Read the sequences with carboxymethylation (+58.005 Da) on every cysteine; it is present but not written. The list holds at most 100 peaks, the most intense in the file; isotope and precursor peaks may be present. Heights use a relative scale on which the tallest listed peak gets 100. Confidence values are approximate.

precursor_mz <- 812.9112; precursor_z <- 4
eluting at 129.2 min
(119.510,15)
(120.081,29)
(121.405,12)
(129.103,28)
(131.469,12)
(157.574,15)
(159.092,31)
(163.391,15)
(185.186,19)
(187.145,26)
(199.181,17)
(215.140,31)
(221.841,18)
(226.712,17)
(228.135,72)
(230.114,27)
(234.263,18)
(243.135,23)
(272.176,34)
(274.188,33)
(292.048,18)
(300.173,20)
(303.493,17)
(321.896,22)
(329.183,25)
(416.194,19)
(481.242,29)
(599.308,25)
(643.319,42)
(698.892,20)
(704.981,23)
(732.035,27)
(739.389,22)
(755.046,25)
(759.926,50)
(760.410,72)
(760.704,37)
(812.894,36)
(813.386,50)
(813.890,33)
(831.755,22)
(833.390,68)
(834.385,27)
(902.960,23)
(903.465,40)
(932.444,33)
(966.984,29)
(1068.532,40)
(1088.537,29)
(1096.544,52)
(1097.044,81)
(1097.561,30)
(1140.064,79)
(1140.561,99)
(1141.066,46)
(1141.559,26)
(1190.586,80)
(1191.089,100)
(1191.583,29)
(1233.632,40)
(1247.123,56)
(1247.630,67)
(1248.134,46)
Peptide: INTQWLLTSGTTEANAWKSTLVGHDT[Formyl]FTK
Probability correct: 0.20
Could also be: INTQWLLTSGTTEANAWKSTLVGHDTFT[Formyl]K (0.20); anything else (0.60)
Too few site-determining ions to place the modification firmly.
Explained peaks for the first candidate: 833.390 = y7 | 932.444 = y8 +V | 1233.632 = y11 +STL | 966.984 = y17²⁺ | 1096.544 = y20²⁺ +GTT | 1140.064 = y21²⁺ +S | 1190.586 = y22²⁺ +T | 1247.123 = y23²⁺ +L | 831.755 = y23³⁺ | 228.135 = b2 +IN | 329.183 = b3 +T | 643.319 = b5 +QW | 129.103 = y1-H2O | 739.389 = b6-NH3 | 187.145 = internal-LT-CO | 215.140 = internal-LT | 230.114 = internal-TQ | 272.176 = internal-WL-CO | 300.173 = internal-WL | 416.194 = internal-TQW | 120.081 = Imm-F | 159.092 = Imm-W | 1097.044 = y20²⁺+i | 1140.561 = y21²⁺+i | 1141.066 = y21²⁺+2i | 1141.559 = y21²⁺+3i | 1191.089 = y22²⁺+i | 1191.583 = y22²⁺+2i | 1247.630 = y23²⁺+i | 1248.134 = y23²⁺+2i

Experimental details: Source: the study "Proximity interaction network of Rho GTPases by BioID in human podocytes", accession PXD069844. Taxonomy: Homo sapiens. Sample details: material: immortalized podocytes, streptavidin pulldown; treatment: BioID bait Cdc42; genotype: wild type. Digestion was done with trypsin. Measurements were performed with Orbitrap Fusion as the instrument.